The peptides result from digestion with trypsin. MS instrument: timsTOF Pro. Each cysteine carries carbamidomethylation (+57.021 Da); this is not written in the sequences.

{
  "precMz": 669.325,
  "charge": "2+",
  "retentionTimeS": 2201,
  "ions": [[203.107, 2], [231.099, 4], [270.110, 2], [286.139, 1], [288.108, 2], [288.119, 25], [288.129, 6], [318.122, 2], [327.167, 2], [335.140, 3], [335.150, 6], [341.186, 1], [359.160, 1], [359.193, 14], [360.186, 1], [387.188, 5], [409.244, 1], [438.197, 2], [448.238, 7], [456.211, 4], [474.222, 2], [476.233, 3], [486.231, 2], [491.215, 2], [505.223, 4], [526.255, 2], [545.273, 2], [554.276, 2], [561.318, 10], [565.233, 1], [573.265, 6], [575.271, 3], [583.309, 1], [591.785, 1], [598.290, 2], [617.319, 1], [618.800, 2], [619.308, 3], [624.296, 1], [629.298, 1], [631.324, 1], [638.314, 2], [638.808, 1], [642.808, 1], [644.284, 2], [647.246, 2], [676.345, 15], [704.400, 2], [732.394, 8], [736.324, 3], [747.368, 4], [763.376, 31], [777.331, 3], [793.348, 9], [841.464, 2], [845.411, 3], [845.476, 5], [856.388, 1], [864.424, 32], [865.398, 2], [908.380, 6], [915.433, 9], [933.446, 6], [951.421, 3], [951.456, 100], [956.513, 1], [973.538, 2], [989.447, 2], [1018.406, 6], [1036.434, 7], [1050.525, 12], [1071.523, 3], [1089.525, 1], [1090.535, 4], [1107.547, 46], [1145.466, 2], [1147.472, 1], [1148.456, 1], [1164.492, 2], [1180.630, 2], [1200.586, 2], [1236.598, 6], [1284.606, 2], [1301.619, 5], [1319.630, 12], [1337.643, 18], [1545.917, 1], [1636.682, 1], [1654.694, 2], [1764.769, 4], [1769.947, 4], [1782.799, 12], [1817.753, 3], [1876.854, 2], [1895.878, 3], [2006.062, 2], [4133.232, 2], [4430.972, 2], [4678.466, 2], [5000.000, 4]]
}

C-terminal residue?
Arginine (R)

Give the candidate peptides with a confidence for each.
TEGVSTSDIICR (very high, 99%)

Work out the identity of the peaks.
| m/z | ion |
|---|---|
| 231.099 | b2 |
| 270.110 | b3-18 |
| 286.139 | EGV internal |
| 288.119 | b3 |
| 318.122 | y2-17 |
| 335.150 | y2 |
| 359.193 | a4 |
| 387.188 | b4 |
| 448.238 | y3 |
| 456.211 | b5-18 |
| 474.222 | b5 |
| 476.233 | y8^2 |
| 545.273 | y10-18^2 |
| 554.276 | y10^2 |
| 561.318 | y4 |
| 575.271 | b6 |
| 618.800 | y11^2 |
| 644.284 | b7-18 |
| 676.345 | y5 |
| 763.376 | y6 |
| 777.331 | b8 |
| 864.424 | y7 |
| 933.446 | y8-18 |
| 951.456 | y8 |
| 1050.525 | y9 |
| 1089.525 | y10-18 |
| 1107.547 | y10 |
| 1236.598 | y11 |
| 1337.643 | parent |

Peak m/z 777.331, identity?
The signal at m/z 777.331 corresponds to b8, namely the first 8 residues (TEGVSTSD), charge 1+.

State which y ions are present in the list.
y2, y3, y4, y5, y6, y7, y8, y9, y10 and y11.

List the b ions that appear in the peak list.
b2, b3, b4, b5, b6 and b8.